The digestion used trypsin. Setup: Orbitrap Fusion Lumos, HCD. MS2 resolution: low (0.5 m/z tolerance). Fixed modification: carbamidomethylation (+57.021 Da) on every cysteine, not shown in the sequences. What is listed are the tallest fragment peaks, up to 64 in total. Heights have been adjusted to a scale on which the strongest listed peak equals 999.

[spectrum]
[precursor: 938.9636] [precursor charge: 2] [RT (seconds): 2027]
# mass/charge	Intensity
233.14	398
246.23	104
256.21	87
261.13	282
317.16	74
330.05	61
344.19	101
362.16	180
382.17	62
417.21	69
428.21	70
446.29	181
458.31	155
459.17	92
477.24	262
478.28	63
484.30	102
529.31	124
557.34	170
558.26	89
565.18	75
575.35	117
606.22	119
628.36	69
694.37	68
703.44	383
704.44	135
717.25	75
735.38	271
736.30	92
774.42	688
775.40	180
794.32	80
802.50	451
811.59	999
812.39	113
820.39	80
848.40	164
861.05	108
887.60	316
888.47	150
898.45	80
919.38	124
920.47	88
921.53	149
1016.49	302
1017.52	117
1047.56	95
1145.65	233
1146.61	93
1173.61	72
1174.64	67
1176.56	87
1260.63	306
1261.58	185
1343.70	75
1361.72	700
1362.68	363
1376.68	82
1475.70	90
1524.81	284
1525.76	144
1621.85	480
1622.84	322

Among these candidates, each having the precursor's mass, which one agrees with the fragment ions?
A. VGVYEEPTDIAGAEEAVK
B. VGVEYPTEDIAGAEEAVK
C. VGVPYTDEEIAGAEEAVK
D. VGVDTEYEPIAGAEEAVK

VGVPYTDEEIAGAEEAVK, listed as C.

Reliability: 0.99
Labelled peaks: 246.23: y2 | 256.21: b3 | 317.16: y3 | 428.21: y4-18 | 446.29: y4 | 557.34: y5-18 | 575.35: y5 | 628.36: y6-18 | 703.44: y7 | 774.42: y8 | 775.40: y8 13C | 802.50: y15-18^2 | 811.59: y15^2 | 861.05: y16^2 | 887.60: y9 | 888.47: y9 13C | 1016.49: y10 | 1017.52: y10 13C | 1145.65: y11 | 1146.61: y11 13C | 1174.64: b11 | 1260.63: y12 | 1261.58: y12 13C | 1343.70: y13-18 | 1361.72: y13 | 1362.68: y13 13C | 1524.81: y14 | 1525.76: y14 13C | 1621.85: y15 | 1622.84: y15 13C